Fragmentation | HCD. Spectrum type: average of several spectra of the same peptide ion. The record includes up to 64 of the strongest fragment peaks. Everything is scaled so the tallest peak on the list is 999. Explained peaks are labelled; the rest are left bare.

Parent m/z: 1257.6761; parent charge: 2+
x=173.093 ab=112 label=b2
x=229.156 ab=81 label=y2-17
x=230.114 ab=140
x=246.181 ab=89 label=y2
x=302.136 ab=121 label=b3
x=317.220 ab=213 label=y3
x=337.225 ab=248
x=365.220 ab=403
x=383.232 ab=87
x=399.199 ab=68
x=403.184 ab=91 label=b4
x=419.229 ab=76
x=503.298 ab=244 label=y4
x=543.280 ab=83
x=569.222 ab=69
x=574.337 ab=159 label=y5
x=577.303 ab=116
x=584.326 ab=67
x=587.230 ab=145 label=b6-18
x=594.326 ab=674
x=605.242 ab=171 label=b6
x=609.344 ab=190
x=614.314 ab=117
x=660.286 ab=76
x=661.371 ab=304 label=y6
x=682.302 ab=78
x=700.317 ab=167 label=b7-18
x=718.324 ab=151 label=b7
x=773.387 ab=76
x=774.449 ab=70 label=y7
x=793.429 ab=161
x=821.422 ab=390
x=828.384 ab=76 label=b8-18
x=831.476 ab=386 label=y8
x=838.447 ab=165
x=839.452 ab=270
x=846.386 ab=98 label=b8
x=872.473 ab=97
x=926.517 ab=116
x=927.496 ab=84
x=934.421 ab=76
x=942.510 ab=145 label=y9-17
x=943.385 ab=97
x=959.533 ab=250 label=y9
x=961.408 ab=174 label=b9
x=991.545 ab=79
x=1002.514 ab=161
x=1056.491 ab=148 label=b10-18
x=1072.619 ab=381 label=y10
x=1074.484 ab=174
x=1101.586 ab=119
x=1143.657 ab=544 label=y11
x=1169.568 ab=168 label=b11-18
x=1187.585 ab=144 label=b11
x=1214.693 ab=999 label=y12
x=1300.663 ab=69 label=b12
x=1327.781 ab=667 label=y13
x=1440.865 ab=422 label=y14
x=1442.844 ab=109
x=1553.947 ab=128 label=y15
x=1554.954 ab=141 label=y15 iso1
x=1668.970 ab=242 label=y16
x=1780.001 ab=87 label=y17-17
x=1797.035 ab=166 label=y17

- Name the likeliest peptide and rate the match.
  TAETSDLQDLLIAALQGLSAWAVK (99%)